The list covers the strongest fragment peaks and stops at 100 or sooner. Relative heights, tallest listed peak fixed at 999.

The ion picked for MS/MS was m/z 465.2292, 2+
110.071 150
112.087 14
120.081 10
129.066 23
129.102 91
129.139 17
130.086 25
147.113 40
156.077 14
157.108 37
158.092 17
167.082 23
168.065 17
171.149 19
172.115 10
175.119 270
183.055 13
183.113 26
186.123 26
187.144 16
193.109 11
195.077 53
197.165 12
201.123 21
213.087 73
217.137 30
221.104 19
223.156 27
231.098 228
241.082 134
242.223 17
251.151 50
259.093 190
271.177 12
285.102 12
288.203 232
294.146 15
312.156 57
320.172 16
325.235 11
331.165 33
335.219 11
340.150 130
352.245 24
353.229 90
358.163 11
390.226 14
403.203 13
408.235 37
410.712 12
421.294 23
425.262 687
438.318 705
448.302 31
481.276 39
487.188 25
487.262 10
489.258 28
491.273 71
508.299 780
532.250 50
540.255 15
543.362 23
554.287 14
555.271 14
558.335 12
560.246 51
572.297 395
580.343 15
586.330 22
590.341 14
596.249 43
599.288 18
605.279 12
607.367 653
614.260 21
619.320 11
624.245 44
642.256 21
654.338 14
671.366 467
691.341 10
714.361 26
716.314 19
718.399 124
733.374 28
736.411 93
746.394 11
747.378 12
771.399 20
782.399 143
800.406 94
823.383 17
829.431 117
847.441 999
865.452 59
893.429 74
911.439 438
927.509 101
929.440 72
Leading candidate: EEVM(ox)HIR
Probability correct: 99%
Alternatives: none
Modified residues: oxidation on M4; Molecular formula: C38H64N12O13S; Monoisotopic mass: 928.4437 Da; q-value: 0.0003; Observed mass: 928.444 Da; Stretches of unproven order: none
Ion assignments: H immonium (110.071) | R-NH3 immonium (112.087) | y(1)-H2O (157.108) | y(1)-NH3 (158.092) | y(1) (175.119) | a(2) (231.098) | b(2)-H2O (241.082) | b(2) (259.093) | y(2)-NH3 (271.177) | y(2) (288.203) | b(3)-H2O (340.150) | b(3) (358.163) | y(3)-NH3 (408.235) | y(3) (425.262) | b(4)-H2O (487.188) | y(4)-CH4SO (508.299) | y(4)-H2O (554.287) | y(4)-NH3 (555.271) | y(4) (572.297) | y(5)-CH4SO (607.367) | a(5) (614.260) | b(5)-H2O (624.245) | b(5) (642.256) | y(5)-NH3 (654.338) | y(5) (671.366) | b(6)-CH4SO (691.341) | y(6)-CH4SO (736.411) | y(6)-H2O (782.399) | y(6) (800.406)

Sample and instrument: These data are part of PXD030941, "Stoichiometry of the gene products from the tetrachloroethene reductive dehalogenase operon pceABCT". Proteolysis: trypsin. The mass spectrometer was Orbitrap Exploris 480.